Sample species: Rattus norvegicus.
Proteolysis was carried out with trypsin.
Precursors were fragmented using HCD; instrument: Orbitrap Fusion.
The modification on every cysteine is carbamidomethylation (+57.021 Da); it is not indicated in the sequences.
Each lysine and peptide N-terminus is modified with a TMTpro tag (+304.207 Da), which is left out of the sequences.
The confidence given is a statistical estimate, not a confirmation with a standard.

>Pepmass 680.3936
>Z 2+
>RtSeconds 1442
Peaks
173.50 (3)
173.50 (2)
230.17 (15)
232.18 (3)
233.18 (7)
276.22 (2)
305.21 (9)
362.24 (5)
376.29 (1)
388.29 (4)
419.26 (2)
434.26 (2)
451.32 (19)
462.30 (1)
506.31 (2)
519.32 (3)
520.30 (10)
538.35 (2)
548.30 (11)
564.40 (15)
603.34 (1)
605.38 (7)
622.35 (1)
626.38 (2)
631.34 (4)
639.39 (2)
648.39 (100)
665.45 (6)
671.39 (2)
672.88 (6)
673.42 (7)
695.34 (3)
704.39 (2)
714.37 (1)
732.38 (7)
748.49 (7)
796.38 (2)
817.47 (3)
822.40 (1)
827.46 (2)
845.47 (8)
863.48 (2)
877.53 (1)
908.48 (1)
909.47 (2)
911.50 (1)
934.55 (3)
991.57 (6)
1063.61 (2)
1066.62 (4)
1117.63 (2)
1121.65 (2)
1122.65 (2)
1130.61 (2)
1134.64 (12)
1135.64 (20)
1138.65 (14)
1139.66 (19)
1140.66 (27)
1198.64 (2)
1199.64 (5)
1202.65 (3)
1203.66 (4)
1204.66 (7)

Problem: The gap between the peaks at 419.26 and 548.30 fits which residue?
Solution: Observed 129.04, residue mass 129.04, matched to glutamate (E).

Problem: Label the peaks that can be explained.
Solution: 305.21 -> whole tag | 362.24 -> b1 | 419.26 -> b2 | 451.32 -> y1 | 520.30 -> a3 | 548.30 -> b3 | 564.40 -> y2 | 631.34 -> b4-CH4SO | 648.39 -> p-CH4SO(2+) | 665.45 -> y3 | 671.39 -> p-H2O(2+) | 695.34 -> b4 | 732.38 -> b5-CH4SO | 748.49 -> y4-CH4SO | 796.38 -> b5 | 845.47 -> b6-CH4SO | 877.53 -> y5-CH4SO | 909.47 -> b6 | 934.55 -> y6-CH4SO

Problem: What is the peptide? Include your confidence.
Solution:
1. GGEM[Oxidation]TLK (almost certain, 99%)

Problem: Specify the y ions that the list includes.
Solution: y1, y2 and y3.